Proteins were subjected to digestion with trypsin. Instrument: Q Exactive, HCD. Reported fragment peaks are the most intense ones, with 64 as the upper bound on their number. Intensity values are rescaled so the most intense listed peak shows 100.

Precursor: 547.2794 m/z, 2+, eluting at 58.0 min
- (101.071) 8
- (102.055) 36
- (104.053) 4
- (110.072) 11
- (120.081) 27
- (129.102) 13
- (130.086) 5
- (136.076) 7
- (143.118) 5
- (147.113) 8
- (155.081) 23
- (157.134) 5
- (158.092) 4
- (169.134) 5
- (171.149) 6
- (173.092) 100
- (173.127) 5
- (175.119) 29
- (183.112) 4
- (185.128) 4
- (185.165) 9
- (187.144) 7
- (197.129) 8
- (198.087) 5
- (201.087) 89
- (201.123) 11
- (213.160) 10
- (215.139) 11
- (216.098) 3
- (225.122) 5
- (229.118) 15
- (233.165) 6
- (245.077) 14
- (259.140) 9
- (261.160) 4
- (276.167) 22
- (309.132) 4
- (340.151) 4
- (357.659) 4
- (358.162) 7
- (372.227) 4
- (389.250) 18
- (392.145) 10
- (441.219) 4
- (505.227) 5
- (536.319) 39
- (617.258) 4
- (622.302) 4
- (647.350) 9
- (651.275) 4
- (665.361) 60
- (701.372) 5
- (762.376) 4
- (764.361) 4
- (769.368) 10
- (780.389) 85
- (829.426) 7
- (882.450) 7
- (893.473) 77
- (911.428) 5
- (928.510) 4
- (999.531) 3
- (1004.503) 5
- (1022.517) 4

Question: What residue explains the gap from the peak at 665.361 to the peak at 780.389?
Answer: It works out to 115.028, which fits asparagine (N) with deamidation (residue mass 115.027).

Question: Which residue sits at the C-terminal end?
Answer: Arginine, written R.

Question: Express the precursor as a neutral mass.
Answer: 1092.544 Da = 2 × (m/z − 1.00728).

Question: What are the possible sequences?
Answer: AELN[Deamidated]EFLTR
Confidence: confident, 99%

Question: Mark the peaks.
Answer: 175.119 -> y1, 276.167 -> y2, 389.250 -> y3, 536.319 -> y4, 665.361 -> y5, 780.389 -> y6, 893.473 -> y7, 1022.517 -> y8, 201.087 -> b2, 158.092 -> y1-17, 259.140 -> y2-17, 372.227 -> y3-17, 647.350 -> y5-18, 762.376 -> y6-18, 1004.503 -> y8-18, 173.092 -> a2, 187.144 -> int. LT-28, 197.129 -> int. LT-18, 201.123 -> int. LN[Deamidated]-28, 215.139 -> int. LT, 229.118 -> int. LN[Deamidated], 233.165 -> int. FL-28, 245.077 -> int. N[Deamidated]E, 261.160 -> int. FL, 340.151 -> int. ELN[Deamidated]-18, 358.162 -> int. ELN[Deamidated], 392.145 -> int. N[Deamidated]EF, 505.227 -> int. LN[Deamidated]EF, 102.055 -> imm(E), 120.081 -> imm(F)

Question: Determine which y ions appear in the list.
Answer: y1, y2, y3, y4, y5, y6, y7 and y8.